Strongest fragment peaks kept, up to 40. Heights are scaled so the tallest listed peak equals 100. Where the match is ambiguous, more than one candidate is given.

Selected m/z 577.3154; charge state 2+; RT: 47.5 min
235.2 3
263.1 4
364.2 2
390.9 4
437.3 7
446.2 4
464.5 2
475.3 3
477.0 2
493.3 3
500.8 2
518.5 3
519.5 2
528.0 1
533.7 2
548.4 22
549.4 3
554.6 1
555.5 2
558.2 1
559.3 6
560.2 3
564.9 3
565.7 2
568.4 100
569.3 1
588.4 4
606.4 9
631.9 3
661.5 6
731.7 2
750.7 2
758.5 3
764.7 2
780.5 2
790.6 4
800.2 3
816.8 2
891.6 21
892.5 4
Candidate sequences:
1. VYTEIPYIR | very high, 99%
Chemical formula: C55H84N12O15 | Calculated monoisotopic mass: 1152.6179 Da | Mass error: -1.4 ppm | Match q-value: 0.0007 | Measured neutral mass: 1152.616 Da | Order not shown by the fragments: V1-Y2, P6-R9
Fragment annotation:
568.4: prec-H2O++
548.4: y4
891.6: y7
606.4: b5
437.3: y7-H2O++
661.5: y5
892.5: y7 isotope
790.6: y6
588.4: b5-H2O
263.1: b2
235.2: a2
549.4: y4 isotope
493.3: b4
475.3: b4-H2O

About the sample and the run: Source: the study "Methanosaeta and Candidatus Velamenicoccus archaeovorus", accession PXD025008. Sample conditions: run type: fraction series; organism: Methanosaeta and Candidatus Velamenicoccus archaeovorus (enrichment culture); material: cells; medium: methanogenic medium with limonene as carbon source; extract: 10 000 S pellet (10kS cells); fraction: gel slice 01. Protease used: trypsin. Instrument: LTQ Orbitrap Velos; fragmentation: CID. Expect fragment mass errors of up to 0.5 m/z.